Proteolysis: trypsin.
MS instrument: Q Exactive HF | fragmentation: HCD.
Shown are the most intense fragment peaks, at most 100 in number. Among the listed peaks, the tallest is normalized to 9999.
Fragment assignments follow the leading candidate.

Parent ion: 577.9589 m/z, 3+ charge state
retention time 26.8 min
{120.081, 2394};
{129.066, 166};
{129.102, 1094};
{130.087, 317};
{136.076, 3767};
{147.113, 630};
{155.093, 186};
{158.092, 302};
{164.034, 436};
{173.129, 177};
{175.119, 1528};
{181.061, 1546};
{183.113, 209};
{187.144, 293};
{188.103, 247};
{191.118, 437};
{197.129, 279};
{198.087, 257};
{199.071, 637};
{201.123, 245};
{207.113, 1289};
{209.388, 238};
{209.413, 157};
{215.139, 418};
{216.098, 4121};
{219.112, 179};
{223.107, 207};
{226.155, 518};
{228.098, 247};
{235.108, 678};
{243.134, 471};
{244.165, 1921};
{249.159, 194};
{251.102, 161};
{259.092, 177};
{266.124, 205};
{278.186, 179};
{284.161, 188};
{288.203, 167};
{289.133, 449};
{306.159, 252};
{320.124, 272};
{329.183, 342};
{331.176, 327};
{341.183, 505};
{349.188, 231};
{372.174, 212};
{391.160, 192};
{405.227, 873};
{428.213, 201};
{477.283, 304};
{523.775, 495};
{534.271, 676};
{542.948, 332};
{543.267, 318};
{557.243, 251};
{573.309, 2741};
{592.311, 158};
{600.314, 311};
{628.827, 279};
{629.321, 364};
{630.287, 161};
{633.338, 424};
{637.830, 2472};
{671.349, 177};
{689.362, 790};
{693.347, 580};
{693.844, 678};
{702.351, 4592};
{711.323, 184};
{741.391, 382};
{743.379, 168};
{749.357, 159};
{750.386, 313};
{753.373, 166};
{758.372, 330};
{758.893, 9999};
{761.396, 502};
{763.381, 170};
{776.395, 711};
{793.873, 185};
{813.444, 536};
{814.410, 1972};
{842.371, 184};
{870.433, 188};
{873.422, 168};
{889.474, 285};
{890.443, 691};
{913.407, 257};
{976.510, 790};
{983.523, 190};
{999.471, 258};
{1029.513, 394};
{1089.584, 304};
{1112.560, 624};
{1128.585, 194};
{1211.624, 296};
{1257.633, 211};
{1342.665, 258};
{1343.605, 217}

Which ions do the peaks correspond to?
175.119 [y_1]; 306.159 [y_2]; 405.227 [y_3]; 534.271 [y_4]; 633.338 [y_5]; 761.396 [y_6]; 890.443 [y_7]; 523.775 [y_8^2]; 573.309 [y_9^2]; 637.830 [y_10^2]; 702.351 [y_11^2]; 758.893 [y_12^2]; 216.098 [b_2]; 329.183 [b_3]; 158.092 [y_1-NH3]; 289.133 [y_2-NH3]; 873.422 [y_7-NH3]; 1029.513 [y_8-NH3]; 1128.585 [y_9-NH3]; 1257.633 [y_10-NH3]; 628.827 [y_10-H2O^2]; 629.321 [y_10-NH3^2]; 693.347 [y_11-H2O^2]; 693.844 [y_11-NH3^2]; 750.386 [y_12-NH3^2]; 814.410 [y_13-NH3^2]; 198.087 [b_2-H2O]; 199.071 [b_2-NH3]; 188.103 [a_2]; 215.139 [int(LE-CO)]; 243.134 [int(LE)]; 259.092 [int(EE)]; 372.174 [int(LEE)]

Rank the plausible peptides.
{"SQLEEVREQVEVMR": "high, 99%"}

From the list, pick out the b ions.
b2 and b3.